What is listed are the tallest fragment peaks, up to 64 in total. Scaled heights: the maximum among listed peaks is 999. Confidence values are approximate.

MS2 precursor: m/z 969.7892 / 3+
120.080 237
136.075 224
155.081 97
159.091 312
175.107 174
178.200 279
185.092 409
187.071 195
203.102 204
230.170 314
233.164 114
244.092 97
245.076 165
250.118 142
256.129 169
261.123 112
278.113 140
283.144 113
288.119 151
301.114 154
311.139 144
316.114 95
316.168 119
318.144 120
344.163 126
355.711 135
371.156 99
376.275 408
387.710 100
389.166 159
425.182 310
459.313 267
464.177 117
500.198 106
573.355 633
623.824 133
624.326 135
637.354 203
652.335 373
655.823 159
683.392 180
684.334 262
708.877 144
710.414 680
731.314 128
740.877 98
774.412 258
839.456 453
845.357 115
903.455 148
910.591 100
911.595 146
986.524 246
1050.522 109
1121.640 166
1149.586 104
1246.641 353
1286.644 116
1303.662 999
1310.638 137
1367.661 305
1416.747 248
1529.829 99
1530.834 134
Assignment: TTADEWGENYFLIGPYFEHNM[Oxidation]K[TMT6plex]
Confidence: strong
Also possible: none in contention
Modified residues: oxidation on M21 and a TMT 6/10/11-plex tag on K22; Molecular formula: C131[13C]4H188N29[15N]O40S; Calculated monoisotopic mass: 2906.3424 Da; Backbone bonds with an ion: 10 of 21; From protein: Glycogen [starch] synthase, liver (Gys2, Q8VCB3); Protein's organism: Mus musculus; Measured neutral mass: 2906.346 Da; Order not shown by the fragments: A3-D4, E5-L12, P15-Y16, N20-M21
Fragment assignments: 376.275 [y1] | 637.354 [y3] | 774.412 [y4] | 387.710 [y4²⁺] | 903.455 [y5] | 1050.522 [y6] | 1310.638 [y8] | 655.823 [y8²⁺] | 1367.661 [y9] | 684.334 [y9²⁺] | 740.877 [y10²⁺] | 203.102 [b2] | 389.166 [b4] | 459.313 [y2-CH4SO] | 573.355 [y3-CH4SO] | 710.414 [y4-CH4SO] | 355.711 [y4-CH4SO²⁺] | 839.456 [y5-CH4SO] | 986.524 [y6-CH4SO] | 1149.586 [y7-CH4SO] | 1246.641 [y8-CH4SO] | 623.824 [y8-CH4SO²⁺] | 1303.662 [y9-CH4SO] | 652.335 [y9-CH4SO²⁺] | 1416.747 [y10-CH4SO] | 708.877 [y10-CH4SO²⁺] | 1529.829 [y11-CH4SO] | 185.092 [b2-H2O] | 256.129 [b3-H2O] | 371.156 [b4-H2O] | 500.198 [b5-H2O] | 175.107 [a2] | 288.119 [internal TAD] | 301.114 [internal GEN] | 316.114 [internal ADE] | 318.144 [internal GPY] | 425.182 [internal NYF] | 464.177 [internal GENY] | 120.080 [immonium F] | 136.075 [immonium Y] | 159.091 [immonium W] | 230.170 [intact tag] | 624.326 [y8-CH4SO²⁺ iso1] | 1530.834 [y11-CH4SO iso1]

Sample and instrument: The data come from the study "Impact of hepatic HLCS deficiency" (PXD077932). This one is from Mus musculus. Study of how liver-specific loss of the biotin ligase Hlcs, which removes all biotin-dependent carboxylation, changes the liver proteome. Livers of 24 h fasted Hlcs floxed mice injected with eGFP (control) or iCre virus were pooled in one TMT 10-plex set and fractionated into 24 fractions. The sample: run type: fraction series; material: liver; genotype: Hlcs floxed; time: 24 h fasted; tmt mix: eGFP-injected control and iCre-injected Hlcs liver knockout; fraction: 13. Enzymatic digestion was performed using trypsin. Spectra were acquired by HCD fragmentation; the instrument was Orbitrap Fusion Lumos.